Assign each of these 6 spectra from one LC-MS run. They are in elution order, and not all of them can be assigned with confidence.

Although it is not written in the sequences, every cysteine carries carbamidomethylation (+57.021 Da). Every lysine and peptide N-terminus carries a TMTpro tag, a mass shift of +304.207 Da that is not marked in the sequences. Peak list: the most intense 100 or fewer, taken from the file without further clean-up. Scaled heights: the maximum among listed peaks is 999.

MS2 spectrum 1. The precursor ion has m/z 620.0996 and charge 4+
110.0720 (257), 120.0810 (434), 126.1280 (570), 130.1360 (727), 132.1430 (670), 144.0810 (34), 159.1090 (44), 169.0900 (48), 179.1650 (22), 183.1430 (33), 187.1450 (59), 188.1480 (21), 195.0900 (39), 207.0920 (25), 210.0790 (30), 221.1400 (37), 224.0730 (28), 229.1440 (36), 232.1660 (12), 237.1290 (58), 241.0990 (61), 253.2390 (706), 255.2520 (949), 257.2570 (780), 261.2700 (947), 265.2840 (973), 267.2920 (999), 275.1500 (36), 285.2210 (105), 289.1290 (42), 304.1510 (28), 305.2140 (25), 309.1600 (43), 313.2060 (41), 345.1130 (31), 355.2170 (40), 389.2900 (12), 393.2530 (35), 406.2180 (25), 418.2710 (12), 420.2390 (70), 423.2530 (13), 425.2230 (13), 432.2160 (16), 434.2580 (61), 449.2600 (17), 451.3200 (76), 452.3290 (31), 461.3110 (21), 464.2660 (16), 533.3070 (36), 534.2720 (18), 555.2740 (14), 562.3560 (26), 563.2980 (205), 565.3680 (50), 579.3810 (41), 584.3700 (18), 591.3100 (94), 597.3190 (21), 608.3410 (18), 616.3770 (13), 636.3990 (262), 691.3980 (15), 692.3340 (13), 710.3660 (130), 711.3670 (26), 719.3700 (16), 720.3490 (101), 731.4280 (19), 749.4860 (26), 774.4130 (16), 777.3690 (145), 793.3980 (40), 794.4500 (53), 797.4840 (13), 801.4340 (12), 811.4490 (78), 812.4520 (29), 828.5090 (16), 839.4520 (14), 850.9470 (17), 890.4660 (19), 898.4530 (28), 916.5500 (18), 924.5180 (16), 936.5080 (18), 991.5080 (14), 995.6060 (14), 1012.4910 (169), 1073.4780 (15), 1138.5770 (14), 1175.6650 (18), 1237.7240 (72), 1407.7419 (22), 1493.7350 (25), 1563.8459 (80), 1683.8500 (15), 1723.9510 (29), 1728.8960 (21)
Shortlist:
* DNGEGITLFRPSHLANK: 98%
Annotated peaks: y1 = 451.3200, y2 = 565.3680, y3 = 636.3990, y4 = 749.4860, b1 = 420.2390, b3 = 591.3100, b4 = 720.3490, b5 = 777.3690, b6 = 890.4660, b7 = 991.5080, b10 = 1407.7419, b13 = 1728.8960, H immonium = 110.0720, F immonium = 120.0810, intact tag = 305.2140, tag reporter = 126.1280, tag reporter = 130.1360, tag reporter = 132.1430

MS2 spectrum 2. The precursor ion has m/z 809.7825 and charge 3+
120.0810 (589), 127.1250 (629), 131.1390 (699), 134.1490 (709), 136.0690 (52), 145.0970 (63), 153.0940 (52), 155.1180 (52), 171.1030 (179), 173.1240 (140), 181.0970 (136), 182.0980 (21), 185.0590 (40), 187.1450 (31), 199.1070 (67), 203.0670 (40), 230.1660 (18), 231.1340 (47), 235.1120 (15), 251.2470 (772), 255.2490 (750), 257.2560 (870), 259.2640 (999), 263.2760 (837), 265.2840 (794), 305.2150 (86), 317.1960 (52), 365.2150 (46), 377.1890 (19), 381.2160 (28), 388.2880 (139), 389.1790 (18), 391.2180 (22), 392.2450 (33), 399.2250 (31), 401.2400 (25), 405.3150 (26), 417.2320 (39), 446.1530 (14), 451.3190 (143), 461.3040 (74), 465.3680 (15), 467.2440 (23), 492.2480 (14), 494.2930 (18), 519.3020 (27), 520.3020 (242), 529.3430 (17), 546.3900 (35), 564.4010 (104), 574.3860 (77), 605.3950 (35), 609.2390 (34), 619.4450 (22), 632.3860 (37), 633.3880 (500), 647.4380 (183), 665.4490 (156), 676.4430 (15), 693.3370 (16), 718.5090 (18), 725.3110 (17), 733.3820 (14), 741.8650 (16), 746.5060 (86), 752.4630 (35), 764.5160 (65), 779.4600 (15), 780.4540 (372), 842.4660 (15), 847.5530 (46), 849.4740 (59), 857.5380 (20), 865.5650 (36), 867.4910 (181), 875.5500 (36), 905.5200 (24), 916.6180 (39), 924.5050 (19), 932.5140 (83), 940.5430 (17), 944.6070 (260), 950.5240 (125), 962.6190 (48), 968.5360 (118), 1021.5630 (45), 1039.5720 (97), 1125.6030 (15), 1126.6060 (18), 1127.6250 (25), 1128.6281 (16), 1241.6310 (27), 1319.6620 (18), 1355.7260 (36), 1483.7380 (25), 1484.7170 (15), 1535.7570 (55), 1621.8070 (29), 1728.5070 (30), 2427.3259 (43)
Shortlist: no reliable match

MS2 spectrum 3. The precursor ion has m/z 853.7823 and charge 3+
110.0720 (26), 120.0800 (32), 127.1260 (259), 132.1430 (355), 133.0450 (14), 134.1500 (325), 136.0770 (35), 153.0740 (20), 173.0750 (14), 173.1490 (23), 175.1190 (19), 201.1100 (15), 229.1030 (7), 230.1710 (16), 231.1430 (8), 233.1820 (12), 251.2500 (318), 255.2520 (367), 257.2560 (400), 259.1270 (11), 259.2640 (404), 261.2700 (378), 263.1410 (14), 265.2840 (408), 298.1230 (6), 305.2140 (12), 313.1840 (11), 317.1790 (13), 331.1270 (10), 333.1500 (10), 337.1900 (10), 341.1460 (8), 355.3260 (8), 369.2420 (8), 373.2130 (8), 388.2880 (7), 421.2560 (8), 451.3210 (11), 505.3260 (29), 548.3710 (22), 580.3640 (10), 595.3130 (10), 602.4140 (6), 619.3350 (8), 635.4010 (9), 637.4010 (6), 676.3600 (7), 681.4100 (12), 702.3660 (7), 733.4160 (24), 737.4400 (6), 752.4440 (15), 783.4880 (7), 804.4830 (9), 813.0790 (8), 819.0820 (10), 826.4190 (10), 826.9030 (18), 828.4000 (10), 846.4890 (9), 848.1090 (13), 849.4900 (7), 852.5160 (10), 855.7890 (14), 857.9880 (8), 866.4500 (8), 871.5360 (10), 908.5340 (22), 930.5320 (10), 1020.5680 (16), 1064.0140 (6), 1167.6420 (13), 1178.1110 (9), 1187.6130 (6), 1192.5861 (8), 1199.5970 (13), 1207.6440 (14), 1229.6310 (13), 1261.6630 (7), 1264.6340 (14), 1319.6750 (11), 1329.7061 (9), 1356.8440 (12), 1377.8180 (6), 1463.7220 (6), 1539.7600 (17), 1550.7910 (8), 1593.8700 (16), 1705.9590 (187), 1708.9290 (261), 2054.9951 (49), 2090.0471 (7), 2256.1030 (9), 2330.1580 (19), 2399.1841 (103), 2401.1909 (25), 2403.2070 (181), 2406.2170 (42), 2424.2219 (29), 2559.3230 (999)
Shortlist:
* SIPMSTVFYPSDGVATEK, carrying a sodium ion in place of a proton (+21.982 Da) at an undetermined site: 40%
Annotated peaks: y1 = 451.3210, y2 = 580.3640, y3 = 681.4100, y4 = 752.4440, y6 = 908.5340, y9 = 1229.6310, y11 = 1539.7600, y16 = 2054.9951, b2 = 505.3260, b4 = 733.4160, b7 = 1020.5680, b8 = 1167.6420, parent-NH3^3+ = 848.1090, parent = 2559.3230, F immonium = 120.0800, Y immonium = 136.0770, intact tag = 305.2140, tag reporter = 127.1260, tag reporter = 132.1430, tag reporter = 134.1500

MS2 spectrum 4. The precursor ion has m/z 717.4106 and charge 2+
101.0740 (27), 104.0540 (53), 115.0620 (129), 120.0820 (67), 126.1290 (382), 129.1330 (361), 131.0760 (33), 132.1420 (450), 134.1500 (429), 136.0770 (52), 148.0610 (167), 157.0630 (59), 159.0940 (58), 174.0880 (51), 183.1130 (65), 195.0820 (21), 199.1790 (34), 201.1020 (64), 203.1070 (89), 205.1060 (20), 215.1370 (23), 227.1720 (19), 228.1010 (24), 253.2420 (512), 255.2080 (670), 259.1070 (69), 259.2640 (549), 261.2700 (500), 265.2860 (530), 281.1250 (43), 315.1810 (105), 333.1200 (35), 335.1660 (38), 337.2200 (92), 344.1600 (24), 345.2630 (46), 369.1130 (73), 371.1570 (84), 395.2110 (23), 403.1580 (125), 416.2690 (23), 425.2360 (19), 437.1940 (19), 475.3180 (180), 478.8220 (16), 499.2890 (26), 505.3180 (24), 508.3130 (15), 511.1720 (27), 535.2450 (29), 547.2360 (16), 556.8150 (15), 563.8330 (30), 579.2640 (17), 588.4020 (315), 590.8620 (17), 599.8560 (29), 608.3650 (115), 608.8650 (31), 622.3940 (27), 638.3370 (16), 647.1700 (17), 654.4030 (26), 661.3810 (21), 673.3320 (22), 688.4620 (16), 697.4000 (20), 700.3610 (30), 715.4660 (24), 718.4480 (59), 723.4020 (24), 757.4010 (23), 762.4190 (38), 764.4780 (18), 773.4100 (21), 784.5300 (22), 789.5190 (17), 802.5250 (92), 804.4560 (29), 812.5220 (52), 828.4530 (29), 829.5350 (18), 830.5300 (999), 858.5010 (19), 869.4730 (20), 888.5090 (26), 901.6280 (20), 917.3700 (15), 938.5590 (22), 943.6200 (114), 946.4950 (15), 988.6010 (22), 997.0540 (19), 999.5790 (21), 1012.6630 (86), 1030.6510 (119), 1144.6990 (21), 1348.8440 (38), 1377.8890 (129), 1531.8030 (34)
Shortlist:
* GLIEIISNAAE: 98%
Annotated peaks: y1 = 148.0610, b2 = 475.3180, b3 = 588.4020, b5 = 830.5300, b6 = 943.6200, b7 = 1030.6510, b8 = 1144.6990, y7-NH3 = 700.3610, b5-H2O = 812.5220, int SNAA = 344.1600, tag reporter = 126.1290, tag reporter = 129.1330, tag reporter = 132.1420, tag reporter = 134.1500

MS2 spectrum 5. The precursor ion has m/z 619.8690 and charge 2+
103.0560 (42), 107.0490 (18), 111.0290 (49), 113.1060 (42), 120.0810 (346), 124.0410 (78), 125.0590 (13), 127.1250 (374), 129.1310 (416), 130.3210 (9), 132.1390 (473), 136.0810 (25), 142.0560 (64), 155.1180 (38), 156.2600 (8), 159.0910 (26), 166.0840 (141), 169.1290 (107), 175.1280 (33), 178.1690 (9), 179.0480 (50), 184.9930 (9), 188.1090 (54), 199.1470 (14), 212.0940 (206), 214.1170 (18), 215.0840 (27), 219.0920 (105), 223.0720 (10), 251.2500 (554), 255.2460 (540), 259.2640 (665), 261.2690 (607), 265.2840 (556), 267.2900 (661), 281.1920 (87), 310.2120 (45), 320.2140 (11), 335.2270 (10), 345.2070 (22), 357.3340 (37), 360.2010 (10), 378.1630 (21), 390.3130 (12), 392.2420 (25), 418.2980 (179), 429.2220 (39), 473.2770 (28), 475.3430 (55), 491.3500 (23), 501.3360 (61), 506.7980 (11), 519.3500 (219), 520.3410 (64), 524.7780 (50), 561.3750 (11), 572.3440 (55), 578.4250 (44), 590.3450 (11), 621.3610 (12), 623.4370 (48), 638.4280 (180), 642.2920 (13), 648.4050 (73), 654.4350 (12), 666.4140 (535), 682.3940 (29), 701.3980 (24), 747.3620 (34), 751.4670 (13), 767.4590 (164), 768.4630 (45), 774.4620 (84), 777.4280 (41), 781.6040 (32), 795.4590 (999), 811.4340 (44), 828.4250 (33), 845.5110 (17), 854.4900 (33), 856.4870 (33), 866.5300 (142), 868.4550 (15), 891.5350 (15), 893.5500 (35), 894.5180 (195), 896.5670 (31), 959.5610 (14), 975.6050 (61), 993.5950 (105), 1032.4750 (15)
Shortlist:
* LTFEVVNL: 95%
Annotated peaks: y3 = 345.2070, b1 = 418.2980, b2 = 519.3500, b3 = 666.4140, b4 = 795.4590, b5 = 894.5180, b6 = 993.5950, b2-H2O = 501.3360, b3-H2O = 648.4050, a2 = 491.3500, a3 = 638.4280, a4 = 767.4590, a5 = 866.5300, int TFE = 378.1630, F immonium = 120.0810, tag reporter = 127.1250, tag reporter = 129.1310, tag reporter = 132.1390, a4 isotope = 768.4630

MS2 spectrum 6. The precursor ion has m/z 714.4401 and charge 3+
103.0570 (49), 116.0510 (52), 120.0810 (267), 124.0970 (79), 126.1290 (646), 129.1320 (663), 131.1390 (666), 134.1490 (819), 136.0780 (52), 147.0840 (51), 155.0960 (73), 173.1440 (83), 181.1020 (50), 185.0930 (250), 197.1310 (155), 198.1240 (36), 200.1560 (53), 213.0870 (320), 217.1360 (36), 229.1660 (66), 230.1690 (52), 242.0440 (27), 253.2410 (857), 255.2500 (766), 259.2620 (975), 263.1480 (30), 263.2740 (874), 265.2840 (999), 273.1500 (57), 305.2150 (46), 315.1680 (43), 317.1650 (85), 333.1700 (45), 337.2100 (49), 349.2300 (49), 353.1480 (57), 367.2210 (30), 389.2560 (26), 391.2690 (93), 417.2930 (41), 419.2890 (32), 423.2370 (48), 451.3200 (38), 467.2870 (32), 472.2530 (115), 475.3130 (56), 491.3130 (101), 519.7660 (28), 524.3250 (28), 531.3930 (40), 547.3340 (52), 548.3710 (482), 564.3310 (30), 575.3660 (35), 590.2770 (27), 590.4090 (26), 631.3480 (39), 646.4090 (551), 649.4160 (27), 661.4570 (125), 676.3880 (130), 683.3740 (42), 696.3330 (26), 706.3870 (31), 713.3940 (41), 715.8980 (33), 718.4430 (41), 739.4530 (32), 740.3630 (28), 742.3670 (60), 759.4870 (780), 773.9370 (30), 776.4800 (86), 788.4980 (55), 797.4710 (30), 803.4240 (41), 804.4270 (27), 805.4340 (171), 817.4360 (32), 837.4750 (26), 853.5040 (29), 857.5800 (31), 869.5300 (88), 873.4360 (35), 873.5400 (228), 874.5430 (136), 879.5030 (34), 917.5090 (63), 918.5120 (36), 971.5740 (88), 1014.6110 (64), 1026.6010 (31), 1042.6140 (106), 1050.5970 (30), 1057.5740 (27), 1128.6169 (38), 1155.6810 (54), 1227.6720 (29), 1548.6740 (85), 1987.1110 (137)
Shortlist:
* LLDLPDALLPDLPK: 99%
Annotated peaks: y1 = 451.3200, y2 = 548.3710, y3 = 661.4570, y4 = 776.4800, y5 = 873.5400, b2 = 531.3930, b3 = 646.4090, b4 = 759.4870, b6 = 971.5740, b7 = 1042.6140, b8 = 1155.6810, y11-H2O^2+ = 739.4530, y12-NH3^2+ = 797.4710, y13-H2O^2+ = 853.5040, a7 = 1014.6110, intact tag = 305.2150, tag reporter = 126.1290, tag reporter = 129.1320, tag reporter = 131.1390, tag reporter = 134.1490, y5 isotope = 874.5430

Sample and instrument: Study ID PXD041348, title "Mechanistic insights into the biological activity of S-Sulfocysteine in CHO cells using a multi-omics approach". Taxon: Cricetulus griseus. Digestion was done with trypsin. The mass spectrometer was timsTOF Pro.